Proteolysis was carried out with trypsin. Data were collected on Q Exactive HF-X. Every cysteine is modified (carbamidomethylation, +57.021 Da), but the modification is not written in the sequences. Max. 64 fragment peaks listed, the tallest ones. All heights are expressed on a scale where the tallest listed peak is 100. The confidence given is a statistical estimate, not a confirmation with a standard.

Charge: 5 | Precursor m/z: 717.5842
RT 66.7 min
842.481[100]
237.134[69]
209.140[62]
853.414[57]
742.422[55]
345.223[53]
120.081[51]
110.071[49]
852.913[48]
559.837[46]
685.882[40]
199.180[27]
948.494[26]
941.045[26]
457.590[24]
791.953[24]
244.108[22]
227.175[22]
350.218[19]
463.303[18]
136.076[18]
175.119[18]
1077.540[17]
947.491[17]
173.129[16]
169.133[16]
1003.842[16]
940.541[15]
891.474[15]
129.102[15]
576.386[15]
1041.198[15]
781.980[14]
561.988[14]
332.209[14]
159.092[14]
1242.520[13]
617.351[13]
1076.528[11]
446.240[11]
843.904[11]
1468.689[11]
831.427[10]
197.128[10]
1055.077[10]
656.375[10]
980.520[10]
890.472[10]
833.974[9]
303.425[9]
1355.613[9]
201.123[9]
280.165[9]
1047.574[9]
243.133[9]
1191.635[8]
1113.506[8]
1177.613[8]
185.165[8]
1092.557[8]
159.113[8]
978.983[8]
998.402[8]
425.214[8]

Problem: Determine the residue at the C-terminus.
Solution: R, that is, arginine.

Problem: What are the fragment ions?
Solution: 110.071 immonium H, 136.076 immonium Y, 169.133 PV-CO internal, 173.129 VT-CO internal, 175.119 y1, 197.128 PV internal, 199.180 II-CO internal, 201.123 VT internal, 209.140 a2, 227.175 II internal, 237.134 b2, 332.209 b3-H2O, 345.223 y3, 350.218 b3, 457.590 y11(3+), 463.303 b4, 559.837 y9(2+), 561.988 y14(3+), 576.386 b5, 617.351 y10(2+), 685.882 y11(2+), 742.422 y12(2+), 791.953 y13(2+), 833.974 y14-NH3(2+), 842.481 y14(2+), 843.904 b16-H2O(2+), 852.913 b16(2+), 853.414 b16(2+)+i, 940.541 y16(2+), 941.045 y16(2+)+i, 980.520 b9, 1041.198 y28(3+), 1055.077 y19(2+), 1177.613 y21(2+)

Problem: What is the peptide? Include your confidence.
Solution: HVIIIMTDGLHNMGGDPVTVIHDIRYLLDIGR
Match probability: 0.99

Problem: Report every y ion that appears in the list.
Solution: y1, y3, y9, y10, y11, y12, y13, y14, y16, y19, y21 and y28.